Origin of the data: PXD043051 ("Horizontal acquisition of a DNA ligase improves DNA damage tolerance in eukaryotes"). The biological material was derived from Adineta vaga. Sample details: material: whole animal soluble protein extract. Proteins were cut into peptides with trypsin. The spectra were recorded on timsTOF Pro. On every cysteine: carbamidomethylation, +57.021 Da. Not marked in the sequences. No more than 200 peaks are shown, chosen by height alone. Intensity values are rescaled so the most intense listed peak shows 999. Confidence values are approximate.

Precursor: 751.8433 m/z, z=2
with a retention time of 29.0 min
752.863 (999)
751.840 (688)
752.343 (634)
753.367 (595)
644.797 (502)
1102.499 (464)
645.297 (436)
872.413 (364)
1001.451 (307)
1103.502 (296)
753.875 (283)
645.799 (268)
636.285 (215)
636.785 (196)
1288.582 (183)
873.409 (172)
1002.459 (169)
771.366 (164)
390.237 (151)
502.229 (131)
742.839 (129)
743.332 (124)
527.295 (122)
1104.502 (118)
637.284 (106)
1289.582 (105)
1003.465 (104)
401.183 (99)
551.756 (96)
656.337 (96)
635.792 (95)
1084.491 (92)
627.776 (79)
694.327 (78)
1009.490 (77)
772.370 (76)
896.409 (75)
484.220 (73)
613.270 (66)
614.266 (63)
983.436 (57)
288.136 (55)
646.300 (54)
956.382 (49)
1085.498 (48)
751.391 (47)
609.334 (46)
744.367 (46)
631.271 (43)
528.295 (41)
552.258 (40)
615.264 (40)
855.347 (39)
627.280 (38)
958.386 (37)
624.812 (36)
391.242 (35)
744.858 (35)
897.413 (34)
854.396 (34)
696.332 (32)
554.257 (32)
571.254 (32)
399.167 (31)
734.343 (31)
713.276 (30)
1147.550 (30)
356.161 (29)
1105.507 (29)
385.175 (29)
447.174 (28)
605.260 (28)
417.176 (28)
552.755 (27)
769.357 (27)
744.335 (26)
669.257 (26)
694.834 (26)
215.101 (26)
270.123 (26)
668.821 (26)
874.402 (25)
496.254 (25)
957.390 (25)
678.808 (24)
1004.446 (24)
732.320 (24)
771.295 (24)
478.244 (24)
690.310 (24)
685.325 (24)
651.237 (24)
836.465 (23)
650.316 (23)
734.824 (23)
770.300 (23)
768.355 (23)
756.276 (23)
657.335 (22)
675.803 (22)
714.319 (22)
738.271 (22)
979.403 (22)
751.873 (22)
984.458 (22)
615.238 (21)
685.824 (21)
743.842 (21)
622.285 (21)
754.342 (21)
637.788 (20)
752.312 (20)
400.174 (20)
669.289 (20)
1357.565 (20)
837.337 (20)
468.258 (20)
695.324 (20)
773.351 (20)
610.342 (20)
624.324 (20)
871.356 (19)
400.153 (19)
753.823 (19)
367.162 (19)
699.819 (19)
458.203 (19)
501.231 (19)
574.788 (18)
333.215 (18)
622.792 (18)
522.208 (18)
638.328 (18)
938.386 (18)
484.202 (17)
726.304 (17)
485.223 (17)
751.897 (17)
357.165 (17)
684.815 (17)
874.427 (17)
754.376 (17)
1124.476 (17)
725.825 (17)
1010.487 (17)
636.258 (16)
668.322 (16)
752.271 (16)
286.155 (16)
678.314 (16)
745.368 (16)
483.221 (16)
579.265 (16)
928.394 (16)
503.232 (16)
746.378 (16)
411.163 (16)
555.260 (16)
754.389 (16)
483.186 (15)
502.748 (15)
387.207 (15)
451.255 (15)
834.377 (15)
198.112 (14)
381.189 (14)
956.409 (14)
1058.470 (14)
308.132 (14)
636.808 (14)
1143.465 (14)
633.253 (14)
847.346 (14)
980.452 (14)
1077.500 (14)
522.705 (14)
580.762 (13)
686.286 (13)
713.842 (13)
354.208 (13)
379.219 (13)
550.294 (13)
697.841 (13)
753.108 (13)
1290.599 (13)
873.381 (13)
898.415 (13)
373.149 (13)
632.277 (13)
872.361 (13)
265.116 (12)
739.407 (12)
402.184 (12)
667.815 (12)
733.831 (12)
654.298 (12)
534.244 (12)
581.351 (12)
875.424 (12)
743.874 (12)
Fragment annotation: y3 at 333.22; y4 at 390.24; y5 at 527.30; y6 at 656.34; y7 at 771.37; y8 at 872.41; y12++ at 694.33; b5 at 631.27; b6 at 732.32; b7 at 847.35; y6-H2O at 638.33; y7-NH3 at 754.34; y8-H2O at 854.40; y12-H2O++ at 685.33; b5-H2O at 613.27; b6-H2O at 714.32; b8-H2O at 958.39; a3 at 387.21; precursor-H2O++ at 742.84; precursor++ at 751.84; HGSV internal at 381.19; Q(deam)HGS internal at 411.16; TDQ(deam)H internal at 483.19; y4 M+1 at 391.24; y5 M+1 at 528.30; b5 M+1 at 632.28; y6 M+1 at 657.34; y12-H2O++ M+1 at 685.82; y12++ M+1 at 694.83; y7 M+1 at 772.37; y8 M+1 at 873.41
Peptide matches:
1) DIWTDTDQ(deam)HGSVK (confidence 99%)
Modifications: deamidation on Q8
Formula: C64H95N17O25
Theoretical neutral mass: 1501.6685 Da
Precursor error: +2.4 ppm
Cleavages seen: 7 of 12
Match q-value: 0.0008
Observed mass: 1501.672 Da
Residues the ladder does not order: I2-D5, S11-K13